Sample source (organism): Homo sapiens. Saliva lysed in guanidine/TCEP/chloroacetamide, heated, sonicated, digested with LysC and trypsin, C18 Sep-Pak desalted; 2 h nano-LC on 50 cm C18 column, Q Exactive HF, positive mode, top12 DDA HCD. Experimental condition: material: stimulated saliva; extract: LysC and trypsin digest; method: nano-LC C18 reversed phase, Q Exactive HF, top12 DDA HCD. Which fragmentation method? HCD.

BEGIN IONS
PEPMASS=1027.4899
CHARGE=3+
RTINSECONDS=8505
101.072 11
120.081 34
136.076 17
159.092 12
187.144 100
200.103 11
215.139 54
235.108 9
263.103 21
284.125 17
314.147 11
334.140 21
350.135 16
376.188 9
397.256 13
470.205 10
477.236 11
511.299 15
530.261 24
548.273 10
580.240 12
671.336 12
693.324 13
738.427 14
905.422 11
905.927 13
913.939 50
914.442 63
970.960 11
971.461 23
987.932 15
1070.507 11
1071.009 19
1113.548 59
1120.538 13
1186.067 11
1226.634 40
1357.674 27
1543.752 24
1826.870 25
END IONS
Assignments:
ion	m/z
imm. Q	101.072
imm. F	120.081
imm. Y	136.076
imm. W	159.092
a2	187.144
int. AQ	200.103
b2	215.139
int. AY	235.108
int. FD	263.103
int. PGE	284.125
int. AQN	314.147
int. FDA	334.140
int. DAY	350.135
int. LFD	376.188
y3	397.256
int. PGEW	470.205
b4	477.236
y4	511.299
b5-H2O	530.261
b5	548.273
b6-H2O	693.324
y6	738.427
y15-NH3++	905.422
y15-NH3++ iso1	905.927
y15++	913.939
y15++ iso1	914.442
y16++	970.960
y16++ iso1	971.461
y18++	1070.507
y18++ iso1	1071.009
y9	1113.548
y10	1226.634
y11	1357.674
y12	1543.752
y15	1826.870
Proposed peptide: TLFDAYMVAQNPGEWMLSC(cam)QNLNHLK
Certainty: 0.99
Modifications: carbamidomethylation on C19
Elemental formula: C136H206N36O40S3
Monoisotopic mass: 3079.4354 Da
Precursor error: +4.0 ppm
Bonds covered: 13 of 25